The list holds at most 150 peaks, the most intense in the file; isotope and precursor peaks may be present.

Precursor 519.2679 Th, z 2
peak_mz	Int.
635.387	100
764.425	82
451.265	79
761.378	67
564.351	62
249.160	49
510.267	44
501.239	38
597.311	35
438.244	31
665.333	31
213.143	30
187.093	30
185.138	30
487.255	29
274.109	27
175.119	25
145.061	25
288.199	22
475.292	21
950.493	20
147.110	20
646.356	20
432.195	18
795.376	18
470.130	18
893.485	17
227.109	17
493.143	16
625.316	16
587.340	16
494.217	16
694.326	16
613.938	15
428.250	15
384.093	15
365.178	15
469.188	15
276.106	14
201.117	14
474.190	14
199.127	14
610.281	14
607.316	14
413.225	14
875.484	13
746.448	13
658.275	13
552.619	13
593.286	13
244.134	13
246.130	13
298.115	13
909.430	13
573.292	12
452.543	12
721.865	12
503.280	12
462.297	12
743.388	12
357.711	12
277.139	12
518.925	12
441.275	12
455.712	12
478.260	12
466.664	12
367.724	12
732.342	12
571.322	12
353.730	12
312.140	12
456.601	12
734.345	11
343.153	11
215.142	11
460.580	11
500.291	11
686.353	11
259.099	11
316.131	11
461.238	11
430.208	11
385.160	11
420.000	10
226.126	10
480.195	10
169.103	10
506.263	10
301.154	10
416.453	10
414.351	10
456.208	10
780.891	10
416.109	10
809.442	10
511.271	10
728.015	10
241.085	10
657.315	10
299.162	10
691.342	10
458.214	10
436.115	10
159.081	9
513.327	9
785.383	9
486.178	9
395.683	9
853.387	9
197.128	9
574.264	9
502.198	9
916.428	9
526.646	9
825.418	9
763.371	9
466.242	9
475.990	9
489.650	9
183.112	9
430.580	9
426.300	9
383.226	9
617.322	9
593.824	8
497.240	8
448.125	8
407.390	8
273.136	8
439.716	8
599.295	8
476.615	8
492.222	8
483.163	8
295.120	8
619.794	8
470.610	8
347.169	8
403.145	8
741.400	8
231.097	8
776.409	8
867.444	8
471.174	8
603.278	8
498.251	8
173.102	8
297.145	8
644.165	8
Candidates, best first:
1. SGEEALYLR (99%)
PTMs: none | Elemental formula: C45H72N12O16 | Monoisotopic mass: 1036.5189 Da | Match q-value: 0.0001 | Source protein: Micro-fibrillar-associated protein 1 (TGME49_214590, A0A125YVK8) | Residues: 348-356 | Organism: Toxoplasma gondii | Measured neutral mass: 1036.521 Da
Ions assigned: y1+ +R at 175.119 | y2+ +L at 288.199 | y3+ +Y at 451.265 | y4+ +L at 564.351 | y5+ +A at 635.387 | y6+ +E at 764.425 | y7+ +E at 893.485 | y8+ +G at 950.493 | b2+ +SG at 145.061 | b4+ +EE at 403.145 | b5+ +A at 474.190 | prec-H2O++ at 510.267

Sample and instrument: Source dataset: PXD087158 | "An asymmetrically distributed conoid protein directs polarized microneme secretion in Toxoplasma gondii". Material from Toxoplasma gondii ME49 was analysed. Conditions of this sample: extract: streptavidin enrichment of biotinylated proteins, in-gel tryptic digest. Proteins were digested with trypsin.